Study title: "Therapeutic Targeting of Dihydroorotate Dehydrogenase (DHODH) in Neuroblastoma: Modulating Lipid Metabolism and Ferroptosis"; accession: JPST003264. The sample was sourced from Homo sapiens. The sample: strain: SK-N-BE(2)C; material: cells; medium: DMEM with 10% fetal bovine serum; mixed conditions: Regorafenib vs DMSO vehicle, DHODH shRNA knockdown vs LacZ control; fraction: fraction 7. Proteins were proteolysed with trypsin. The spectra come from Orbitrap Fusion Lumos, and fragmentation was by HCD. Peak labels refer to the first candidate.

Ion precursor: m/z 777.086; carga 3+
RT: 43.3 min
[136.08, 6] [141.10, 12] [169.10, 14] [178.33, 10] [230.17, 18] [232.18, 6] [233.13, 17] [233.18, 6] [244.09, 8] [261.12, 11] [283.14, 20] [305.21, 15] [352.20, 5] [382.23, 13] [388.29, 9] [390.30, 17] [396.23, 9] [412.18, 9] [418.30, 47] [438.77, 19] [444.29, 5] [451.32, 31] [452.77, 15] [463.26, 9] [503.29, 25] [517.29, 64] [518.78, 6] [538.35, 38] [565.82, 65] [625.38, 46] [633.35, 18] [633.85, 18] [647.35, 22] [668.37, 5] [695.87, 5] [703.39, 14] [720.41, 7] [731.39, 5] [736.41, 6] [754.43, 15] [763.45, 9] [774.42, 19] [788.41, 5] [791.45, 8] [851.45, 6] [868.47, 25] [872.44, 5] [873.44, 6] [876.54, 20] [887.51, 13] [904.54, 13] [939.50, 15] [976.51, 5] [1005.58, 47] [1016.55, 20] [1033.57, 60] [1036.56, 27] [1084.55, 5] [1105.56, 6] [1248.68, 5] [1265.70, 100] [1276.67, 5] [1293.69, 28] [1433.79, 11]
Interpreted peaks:
immonium Y 136.08
int. PA-CO 141.10
int. PA 169.10
int. PY-CO 233.13
int. NE 244.09
int. PY 261.12
int. PAN 283.14
whole tag 305.21
b(3)-NH3++ 352.20
b(4)++ 396.23
int. PANE 412.18
y(1) 451.32
b(5)++ 452.77
b(6)++ 517.29
y(7)++ 518.78
y(2) 538.35
b(7)++ 565.82
y(3) 625.38
b(8)++ 647.35
b(9)++ 695.87
b(3)-NH3 703.39
b(3) 720.41
b(10)++ 731.39
y(4)-H2O 736.41
y(4) 754.43
a(4) 763.45
b(4)-NH3 774.42
b(11)++ 788.41
b(4) 791.45
y(5)-NH3 851.45
y(5) 868.47
a(5) 876.54
b(5)-NH3 887.51
b(5) 904.54
y(6) 939.50
a(6) 1005.58
b(6)-NH3 1016.55
b(6) 1033.57
y(7) 1036.56
a(8) 1265.70
b(8)-NH3 1276.67
b(8) 1293.69
Likeliest peptide: [+304.2071]-RMQALEPYPANESSK[+304.2071]
Conf.: 99%
Modified residues: a TMTpro tag on the N-terminus and a TMTpro tag on K15
Chemical formula: C89[13C]14H167N23[15N]4O31S
Bonds covered: 12 of 14
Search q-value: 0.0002
Organism: Homo sapiens
Measured neutral mass: 2328.236 Da
Residues the ladder does not order: R1-Q3